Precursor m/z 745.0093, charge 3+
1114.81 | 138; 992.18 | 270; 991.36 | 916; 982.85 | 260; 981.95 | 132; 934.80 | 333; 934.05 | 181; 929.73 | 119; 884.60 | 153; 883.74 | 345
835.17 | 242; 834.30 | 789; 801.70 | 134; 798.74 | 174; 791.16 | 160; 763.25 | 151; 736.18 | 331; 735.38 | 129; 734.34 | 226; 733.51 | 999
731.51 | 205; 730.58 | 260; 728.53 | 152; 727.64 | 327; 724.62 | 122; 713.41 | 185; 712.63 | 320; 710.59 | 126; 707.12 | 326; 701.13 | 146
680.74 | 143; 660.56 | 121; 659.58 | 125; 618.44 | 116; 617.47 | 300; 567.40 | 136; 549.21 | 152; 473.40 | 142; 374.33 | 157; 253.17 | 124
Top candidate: DHNTVAATPTEDHNIPTEDR 0.99
PTMs: none
Formula: C91H141N29O37
Share of listed intensity explained: 43%
Bonds covered: 10 of 19
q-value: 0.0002
From protein: Uncharacterized protein (SELMODRAFT_410905, D8RG88)
Protein's organism: Selaginella moellendorffii
Residues whose order the peaks leave open: P9-N14, P16-R20
Explained peaks:
253.17: b2
549.21: b5-H2O or y9^2
567.40: b5
617.47: y5
618.44: y5 M+1
707.12: y19^3
712.63: y12^2
730.58: y6
763.25: y13^2
798.74: y14^2
834.30: y15^2
883.74: y16^2
934.05: y17^2
991.36: y18^2

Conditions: The sample was sourced from Selaginella moellendorffii. Proteins were proteolysed with trypsin. For these measurements the instrument was Orbitrap Fusion Lumos. Low-resolution MS/MS; allow 0.5 m/z on fragment masses.